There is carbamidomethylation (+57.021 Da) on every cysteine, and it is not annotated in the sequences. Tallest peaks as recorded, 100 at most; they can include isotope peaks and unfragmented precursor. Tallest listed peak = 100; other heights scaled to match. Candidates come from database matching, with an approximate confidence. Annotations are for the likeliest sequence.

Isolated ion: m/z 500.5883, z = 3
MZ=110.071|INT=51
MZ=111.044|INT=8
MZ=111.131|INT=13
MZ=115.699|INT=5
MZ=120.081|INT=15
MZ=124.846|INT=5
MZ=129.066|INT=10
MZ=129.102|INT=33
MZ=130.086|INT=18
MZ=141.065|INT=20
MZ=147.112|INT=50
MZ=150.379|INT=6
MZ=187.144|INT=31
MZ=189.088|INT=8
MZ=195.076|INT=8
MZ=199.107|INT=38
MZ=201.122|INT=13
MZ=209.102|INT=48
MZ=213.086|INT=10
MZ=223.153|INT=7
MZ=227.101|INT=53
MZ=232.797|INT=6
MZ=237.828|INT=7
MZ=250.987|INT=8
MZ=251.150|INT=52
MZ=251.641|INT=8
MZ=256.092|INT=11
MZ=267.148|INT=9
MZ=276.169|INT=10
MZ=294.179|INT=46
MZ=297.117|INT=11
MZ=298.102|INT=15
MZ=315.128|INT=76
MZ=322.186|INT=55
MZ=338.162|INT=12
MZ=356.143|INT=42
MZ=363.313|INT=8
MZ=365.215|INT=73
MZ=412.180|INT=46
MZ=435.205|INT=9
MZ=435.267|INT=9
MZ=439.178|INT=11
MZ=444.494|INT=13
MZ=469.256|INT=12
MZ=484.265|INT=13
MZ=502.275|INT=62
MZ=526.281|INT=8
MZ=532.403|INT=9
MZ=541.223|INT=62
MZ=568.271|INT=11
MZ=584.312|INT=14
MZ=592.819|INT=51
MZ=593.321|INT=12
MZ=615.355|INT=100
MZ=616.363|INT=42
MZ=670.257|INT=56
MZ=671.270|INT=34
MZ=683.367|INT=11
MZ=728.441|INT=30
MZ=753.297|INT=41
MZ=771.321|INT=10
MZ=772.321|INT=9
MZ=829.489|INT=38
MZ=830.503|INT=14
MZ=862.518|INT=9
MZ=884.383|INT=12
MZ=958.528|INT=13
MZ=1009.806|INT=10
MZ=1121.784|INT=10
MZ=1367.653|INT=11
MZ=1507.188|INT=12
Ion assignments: 147.112 is y1 +K, 294.179 is y2 +F, 365.215 is y3 +A, 502.275 is y4 +H, 251.641 is y4²⁺, 615.355 is y5 +L, 728.441 is y6 +I, 829.489 is y7 +T, 958.528 is y8 +E, 592.819 is y10²⁺ +PE, 568.271 is b10²⁺, 129.102 is y1-H2O, 130.086 is y1-NH3, 276.169 is y2-H2O, 484.265 is y4-H2O, 298.102 is b3-H2O, 322.186 is internal LHA, 356.143 is internal PEE, 435.267 is internal ILHA, 469.256 is internal LHAF, 110.071 is imm H, 120.081 is imm F, 593.321 is y10²⁺+i, 616.363 is y5+i
Candidates, best first:
#1 [Acetyl]-GTDPEETILHAFK (confidence 90%)
Modifications: acetylation on the N-terminus
Elemental formula: C67H102N16O23
Theoretical neutral mass: 1498.7304 Da
From protein: Myosin regulatory light chain 10 (MYL10, Q9BUA6)
Location: 152-164

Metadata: The biological material was derived from Homo sapiens. Enzymatic digestion was performed using trypsin. The experiment used HCD for fragmentation.